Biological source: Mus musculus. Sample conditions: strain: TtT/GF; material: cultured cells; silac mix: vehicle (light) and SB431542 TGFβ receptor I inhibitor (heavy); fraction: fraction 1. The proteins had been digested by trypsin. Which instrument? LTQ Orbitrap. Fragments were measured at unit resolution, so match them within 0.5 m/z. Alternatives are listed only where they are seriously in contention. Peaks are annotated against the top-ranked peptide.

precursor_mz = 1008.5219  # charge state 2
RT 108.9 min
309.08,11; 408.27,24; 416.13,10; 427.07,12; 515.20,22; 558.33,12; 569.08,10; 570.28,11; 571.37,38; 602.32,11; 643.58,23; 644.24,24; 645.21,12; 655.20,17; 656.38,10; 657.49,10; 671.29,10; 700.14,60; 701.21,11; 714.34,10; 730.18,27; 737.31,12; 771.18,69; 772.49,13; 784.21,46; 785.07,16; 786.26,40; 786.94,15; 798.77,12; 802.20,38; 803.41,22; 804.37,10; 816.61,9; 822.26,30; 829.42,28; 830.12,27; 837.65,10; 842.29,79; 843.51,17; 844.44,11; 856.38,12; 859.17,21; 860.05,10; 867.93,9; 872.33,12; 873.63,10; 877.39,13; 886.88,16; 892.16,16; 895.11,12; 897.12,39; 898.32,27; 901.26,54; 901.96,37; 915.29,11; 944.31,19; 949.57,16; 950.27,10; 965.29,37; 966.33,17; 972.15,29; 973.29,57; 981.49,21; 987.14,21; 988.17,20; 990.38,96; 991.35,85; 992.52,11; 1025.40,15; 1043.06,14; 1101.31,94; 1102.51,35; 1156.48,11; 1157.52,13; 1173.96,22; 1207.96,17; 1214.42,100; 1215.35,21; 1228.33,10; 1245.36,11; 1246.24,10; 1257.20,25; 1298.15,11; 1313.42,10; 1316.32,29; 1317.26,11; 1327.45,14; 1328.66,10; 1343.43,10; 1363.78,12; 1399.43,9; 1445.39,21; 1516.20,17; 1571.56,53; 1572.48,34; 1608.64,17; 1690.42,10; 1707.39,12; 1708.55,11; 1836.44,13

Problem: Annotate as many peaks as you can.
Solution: {"309.08": "y2", "700.14": "y5", "771.18": "y6", "842.29": "y7", "973.29": "y8", "1101.31": "y9", "1214.42": "y10", "1327.45": "y11", "1571.56": "y13", "786.26": "y13^2", "802.20": "b7", "915.29": "b8", "1245.36": "b11", "1316.32": "b12", "1445.39": "b13", "1608.64": "b14", "427.07": "b4-H2O", "784.21": "b7-H2O", "1025.40": "b9-H2O", "1228.33": "b11-NH3", "701.21": "y5 13C", "785.07": "b7-H2O 13C", "1102.51": "y9 13C", "1215.35": "y10 13C", "1246.24": "b11 13C", "1317.26": "b12 13C", "1572.48": "y13 13C"}

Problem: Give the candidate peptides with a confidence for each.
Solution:
1. EDLSPFIIQMAAEYVQR(+6) - 0.90

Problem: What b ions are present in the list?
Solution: b7, b8, b11, b12, b13 and b14.

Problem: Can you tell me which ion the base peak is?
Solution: The signal at m/z 1214.42 is annotated y10: the last 10 residues (IQMAAEYVQR), charge 1+.

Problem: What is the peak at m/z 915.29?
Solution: m/z 915.29 is due to b8, that is, the first 8 residues (EDLSPFII), charge 1+.

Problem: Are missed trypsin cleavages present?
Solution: No site was missed.